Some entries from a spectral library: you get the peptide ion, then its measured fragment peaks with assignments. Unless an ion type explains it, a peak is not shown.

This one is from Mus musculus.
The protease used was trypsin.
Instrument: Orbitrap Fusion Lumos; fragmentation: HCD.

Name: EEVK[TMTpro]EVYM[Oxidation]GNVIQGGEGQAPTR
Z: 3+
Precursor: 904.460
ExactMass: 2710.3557
mz: [102.055, 136.076, 175.119, 244.093, 259.092, 271.140, 305.214, 311.106, 356.193, 373.219, 418.173, 444.256, 460.259, 482.171, 562.354, 629.337, 661.421, 750.370, 772.454, 790.461, 815.402, 872.422, 901.497, 919.503, 982.469, 983.459, 990.576, 1000.475, 1018.576, 1113.563, 1163.629, 1181.640, 1212.634, 1383.697, 1466.728, 1629.802]
intensity: [95, 85, 148, 75, 128, 86, 223, 134, 194, 381, 100, 152, 101, 145, 196, 275, 315, 81, 164, 218, 218, 986, 300, 461, 113, 188, 113, 938, 384, 999, 126, 130, 164, 248, 111, 183]
ann: ["a1", "imm(Y)", "y1", "int. GGE", "b2", "int. GNV", "intact tag", "int. YM[Oxidation]", "y3-NH3", "y3", "int. M[Oxidation]GNV", "y4", "b5 2+", "int. YM[Oxidation]GN", "int. K[TMTpro]E", "y6", "int. EVK[TMTpro]", "b10 2+", "b4-H2O", "b4", "y8", "y9", "b5-H2O", "b5", "y10-H2O", "y10-NH3", "a6", "y10", "b6", "y11", "b7-H2O", "b7", "y12", "y14", "y15-CH4SO", "y16-CH4SO"]
P(correct): 99%

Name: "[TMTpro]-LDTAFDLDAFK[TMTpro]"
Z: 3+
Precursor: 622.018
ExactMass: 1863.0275
mz: [120.081, 191.118, 201.123, 219.112, 229.119, 235.108, 263.103, 299.698, 300.156, 305.215, 334.140, 344.145, 376.187, 390.307, 418.299, 451.320, 491.215, 533.326, 598.390, 616.366, 634.374, 669.426, 677.416, 687.400, 705.412, 784.454, 824.485, 852.480, 897.541, 967.506, 1195.620]
intensity: [687, 76, 179, 24, 198, 36, 254, 34, 31, 270, 45, 116, 29, 23, 123, 973, 55, 212, 602, 100, 336, 269, 93, 86, 999, 280, 40, 233, 35, 785, 45]
ann: ["imm(F)", "int. AF-CO", "int. DL-CO", "int. AF", "int. DL", "int. FD-CO", "int. FD", "y2 2+", "int. LDA", "intact tag", "int. AFD", "int. DLD", "int. FDL", "a1", "b1", "y1", "int. FDLD", "b2", "y2", "b3-H2O", "b3", "y3", "a4", "b4-H2O", "b4", "y4", "a5", "b5", "y5", "b6", "b8"]
P(correct): 99%

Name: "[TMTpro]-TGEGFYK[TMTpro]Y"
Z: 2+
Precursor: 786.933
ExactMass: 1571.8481
mz: [120.080, 136.076, 305.214, 378.270, 406.262, 463.284, 564.333, 574.315, 592.327, 614.384, 649.348, 696.396, 768.422, 777.448, 777.928, 796.418, 800.465, 924.518, 931.486, 959.479, 981.539, 1110.589, 1167.598]
intensity: [56, 235, 820, 228, 743, 206, 205, 66, 749, 962, 411, 398, 488, 711, 125, 999, 104, 237, 291, 764, 709, 112, 564]
ann: ["imm(F)", "imm(Y)", "intact tag", "a1", "b1", "b2", "a3", "b3-H2O", "b3", "y2", "b4", "b7 2+", "a5", "y3", "p-H2O 2+", "b5", "int. GFYK[TMTpro]", "y4", "a6", "b6", "y5", "y6", "y7"]
P(correct): 99%

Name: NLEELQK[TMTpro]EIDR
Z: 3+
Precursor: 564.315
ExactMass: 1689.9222
mz: [101.071, 102.055, 175.119, 200.140, 211.108, 215.139, 228.135, 241.082, 243.134, 259.093, 273.121, 290.146, 305.215, 340.150, 357.177, 403.230, 482.791, 486.221, 514.264, 532.273, 537.816, 538.309, 546.822, 603.363, 658.878, 667.885, 723.399, 732.406, 788.949]
intensity: [39, 85, 381, 976, 100, 78, 225, 28, 55, 60, 44, 65, 111, 43, 117, 138, 223, 46, 29, 158, 51, 86, 342, 347, 94, 464, 210, 999, 46]
ann: ["imm(Q)", "imm(E)", "y1", "a2", "b2-NH3", "int. LE-CO", "b2", "int. EE-H2O", "int. LE", "int. EE", "y2-NH3", "y2", "intact tag", "b3-NH3", "b3", "y3", "y5 2+", "b4", "y4-H2O", "y4", "y6-H2O 2+", "y6-NH3 2+", "y6 2+", "y7 2+", "y8-H2O 2+", "y8 2+", "y9-H2O 2+", "y9 2+", "y10 2+"]
P(correct): 99%

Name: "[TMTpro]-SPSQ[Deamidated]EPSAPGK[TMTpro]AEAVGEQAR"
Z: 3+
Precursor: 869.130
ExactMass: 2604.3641
mz: [102.055, 175.119, 305.214, 364.252, 374.214, 392.246, 443.179, 560.278, 576.331, 659.347, 705.375, 730.383, 758.922, 806.422, 834.418, 886.481, 930.464, 951.003, 1089.546, 1107.570, 1116.585, 1516.839, 1771.966]
intensity: [85, 257, 256, 170, 178, 999, 278, 160, 133, 186, 199, 405, 620, 223, 779, 630, 172, 157, 256, 475, 165, 577, 201]
ann: ["imm(E)", "y1", "intact tag", "a1", "y3", "b1", "int. PSQ[Deamidated]E", "y5", "b3", "y6", "b4", "y7", "y12 2+", "a5", "b5", "y15 2+", "y9", "y16 2+", "b8", "y19 2+", "b17 2+", "y12", "y15"]
P(correct): 99%

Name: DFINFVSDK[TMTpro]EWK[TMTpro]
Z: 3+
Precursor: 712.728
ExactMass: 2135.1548
mz: [120.081, 159.091, 235.108, 263.103, 305.215, 361.187, 375.202, 376.186, 451.320, 490.231, 599.876, 635.370, 637.400, 700.903, 734.438, 750.440, 750.938, 764.411, 766.442, 880.995]
intensity: [999, 59, 536, 469, 201, 58, 55, 130, 589, 87, 67, 146, 271, 316, 760, 128, 163, 124, 145, 125]
ann: ["imm(F)", "imm(W)", "a2", "b2", "intact tag", "int. NFV", "int. FIN", "b3", "y1", "b4", "y4 2+", "int. SDK[TMTpro]", "y2", "y6 2+", "int. VSDK[TMTpro]", "y7 2+", "y7 2+ isotope", "int. SDK[TMTpro]E", "y3", "y9 2+"]
P(correct): 99%